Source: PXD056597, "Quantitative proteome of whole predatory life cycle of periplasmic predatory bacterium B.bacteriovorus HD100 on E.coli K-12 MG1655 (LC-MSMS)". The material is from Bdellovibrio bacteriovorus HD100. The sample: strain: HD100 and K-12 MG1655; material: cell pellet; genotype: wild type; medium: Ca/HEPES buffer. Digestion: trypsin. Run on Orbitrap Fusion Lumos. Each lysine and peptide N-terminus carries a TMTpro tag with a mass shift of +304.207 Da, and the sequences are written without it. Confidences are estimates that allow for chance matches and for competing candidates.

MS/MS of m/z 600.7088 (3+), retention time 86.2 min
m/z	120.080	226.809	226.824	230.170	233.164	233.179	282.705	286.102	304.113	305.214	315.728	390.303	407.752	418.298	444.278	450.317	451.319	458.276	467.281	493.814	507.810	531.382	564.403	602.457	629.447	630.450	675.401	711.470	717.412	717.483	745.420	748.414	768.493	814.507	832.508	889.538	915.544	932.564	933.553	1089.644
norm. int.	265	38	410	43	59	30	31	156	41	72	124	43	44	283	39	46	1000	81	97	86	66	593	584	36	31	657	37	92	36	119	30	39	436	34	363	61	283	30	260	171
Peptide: ILVSDTVGFIK [very high, 99%]
Mods: only the fixed ones
Chemical formula: C72[13C]14H144N14[15N]4O22
Calculated monoisotopic mass: 1799.1054 Da
Intensity explained: 79%
Protein match: GTPase HflX (hflX, Q6MIB6)
Location: 299-309
Species: Bdellovibrio bacteriovorus
Observed mass: 1799.105 Da
Order not shown by the fragments: none
Peaks accounted for: y1 451.319, b3 630.450, b2 531.382, y2 564.403, y4 768.493, b5 832.508, b1 418.298, b6-18 915.544, F immonium 120.080, b6 933.553, b8 1089.644, int. SDT-18 286.102, b4 717.483, y3 711.470, tag ion 305.214, a1 390.303, int. SDT 304.113, a3 602.457, y2^2 282.705